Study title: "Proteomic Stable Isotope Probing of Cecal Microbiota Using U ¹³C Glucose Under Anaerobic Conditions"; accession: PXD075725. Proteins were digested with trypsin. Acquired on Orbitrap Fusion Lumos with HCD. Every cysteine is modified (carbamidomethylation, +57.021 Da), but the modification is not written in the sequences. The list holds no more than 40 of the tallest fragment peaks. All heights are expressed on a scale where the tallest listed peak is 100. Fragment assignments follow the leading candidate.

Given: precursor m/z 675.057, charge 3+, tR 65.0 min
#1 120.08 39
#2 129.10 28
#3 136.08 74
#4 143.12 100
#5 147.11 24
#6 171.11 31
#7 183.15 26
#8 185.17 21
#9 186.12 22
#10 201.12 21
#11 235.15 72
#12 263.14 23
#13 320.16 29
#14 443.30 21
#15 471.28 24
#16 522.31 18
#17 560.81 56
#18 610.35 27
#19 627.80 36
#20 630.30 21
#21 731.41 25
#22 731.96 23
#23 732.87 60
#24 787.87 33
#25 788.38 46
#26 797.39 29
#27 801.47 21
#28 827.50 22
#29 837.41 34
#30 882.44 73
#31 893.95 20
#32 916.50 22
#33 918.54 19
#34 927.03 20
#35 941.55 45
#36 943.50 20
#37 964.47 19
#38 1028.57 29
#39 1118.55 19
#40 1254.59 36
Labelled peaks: 120.08 = Imm-F, 129.10 = y1-H2O+, 143.12 = a2+, 147.11 = y1+, 171.11 = b2+, 443.30 = y4+, 731.96 = y15++, 827.50 = y8+, 927.03 = y19++
Possible peptides:
1. GIAN[Deamidated]GFPAAAVLISPSIPAKK (prob. 80%)
Precursor neutral mass: 2022.149 Da